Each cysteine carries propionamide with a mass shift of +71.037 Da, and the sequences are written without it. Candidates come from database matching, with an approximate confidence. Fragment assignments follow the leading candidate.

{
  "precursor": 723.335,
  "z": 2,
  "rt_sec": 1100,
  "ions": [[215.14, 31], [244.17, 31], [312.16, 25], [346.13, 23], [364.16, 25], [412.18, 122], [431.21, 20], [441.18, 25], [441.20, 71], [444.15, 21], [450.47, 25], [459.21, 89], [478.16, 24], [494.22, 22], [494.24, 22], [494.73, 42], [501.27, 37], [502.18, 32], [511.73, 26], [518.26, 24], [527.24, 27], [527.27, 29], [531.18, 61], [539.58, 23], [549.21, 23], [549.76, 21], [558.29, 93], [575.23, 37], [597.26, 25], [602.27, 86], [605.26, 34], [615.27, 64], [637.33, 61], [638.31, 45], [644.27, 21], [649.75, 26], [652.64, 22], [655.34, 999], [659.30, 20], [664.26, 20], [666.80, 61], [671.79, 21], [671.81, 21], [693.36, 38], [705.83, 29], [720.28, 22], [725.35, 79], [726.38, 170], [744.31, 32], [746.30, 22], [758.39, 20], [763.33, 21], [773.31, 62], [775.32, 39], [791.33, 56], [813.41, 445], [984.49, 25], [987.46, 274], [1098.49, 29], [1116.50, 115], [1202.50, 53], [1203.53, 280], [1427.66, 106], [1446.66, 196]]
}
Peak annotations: 215.14 a2 | 312.16 b3-18 | 412.18 internal PGEQ | 431.21 a4 | 441.20 b4-18 | 459.21 b4 | 478.16 internal SECS | 494.24 y9^2+ | 501.27 y4 | 549.76 y10-18^2+ | 558.29 y5 | 602.27 y11^2+ | 637.33 y6-18 | 638.31 y6-17 | 655.34 y6 | 666.80 y12^2+ | 720.28 b6 | 726.38 y7 | 763.33 a7 | 773.31 b7-18 | 791.33 b7 | 813.41 y8 | 987.46 y9 | 1098.49 y10-18 | 1116.50 y10 | 1202.50 b11 | 1203.53 y11
Candidates, best first:
#1 LESECSAPGEQPK 0.99
Chemical formula: C59H96N16O24S
Theoretical neutral mass: 1444.6504 Da
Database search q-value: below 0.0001
Observed mass: 1444.655 Da

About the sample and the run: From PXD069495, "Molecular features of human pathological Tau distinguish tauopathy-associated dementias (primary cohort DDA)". The biological source of the sample is Homo sapiens. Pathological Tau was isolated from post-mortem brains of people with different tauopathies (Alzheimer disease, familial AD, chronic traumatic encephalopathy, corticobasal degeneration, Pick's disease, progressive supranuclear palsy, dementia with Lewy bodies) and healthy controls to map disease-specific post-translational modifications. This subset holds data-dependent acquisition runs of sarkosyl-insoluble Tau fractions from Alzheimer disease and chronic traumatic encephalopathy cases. Recorded for this sample: material: cerebral cortex; clinical group: Alzheimer disease; extract: sarkosyl-insoluble fraction. Proteolysis: trypsin. The mass spectrometer was timsTOF Pro.